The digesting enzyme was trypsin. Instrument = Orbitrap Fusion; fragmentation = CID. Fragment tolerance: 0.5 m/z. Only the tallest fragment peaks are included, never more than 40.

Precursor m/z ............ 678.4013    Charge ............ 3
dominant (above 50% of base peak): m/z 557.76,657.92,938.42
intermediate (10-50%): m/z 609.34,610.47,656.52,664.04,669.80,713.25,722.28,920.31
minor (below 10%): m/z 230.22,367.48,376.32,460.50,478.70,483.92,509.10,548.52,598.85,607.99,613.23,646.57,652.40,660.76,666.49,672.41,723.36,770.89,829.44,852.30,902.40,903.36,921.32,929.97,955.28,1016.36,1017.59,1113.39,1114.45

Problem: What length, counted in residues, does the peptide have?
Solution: The peptide is 12 residues long.

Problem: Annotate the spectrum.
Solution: 376.32: y1; 1016.36: y5; 1113.39: y6; 607.99: y7²⁺; 656.52: y8²⁺; 713.25: y9²⁺; 852.30: y11²⁺; 609.34: b3; 722.28: b4; 920.31: b6; 509.10: b7²⁺; 829.44: b11²⁺; 598.85: y7-H2O²⁺; 557.76: b8²⁺ or y6²⁺; 902.40: y4-NH3 or b6-H2O; 672.41: precursor-H2O³⁺; 610.47: b3+i; 723.36: b4+i; 921.32: b6+i

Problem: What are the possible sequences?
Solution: {"[TMT6plex]-TYDLPTPPGEK[TMT6plex]K[TMT6plex]": 0.99}

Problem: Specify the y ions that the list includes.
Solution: y1, y5, y6, y7, y8, y9 and y11.

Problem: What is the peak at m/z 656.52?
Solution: m/z 656.52 is labelled y8²⁺, which refers to the last 8 residues (PTPPGEKK), charge 2+.

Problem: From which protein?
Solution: Valine--tRNA ligase (VARS1, P26640), residues 279 to 290.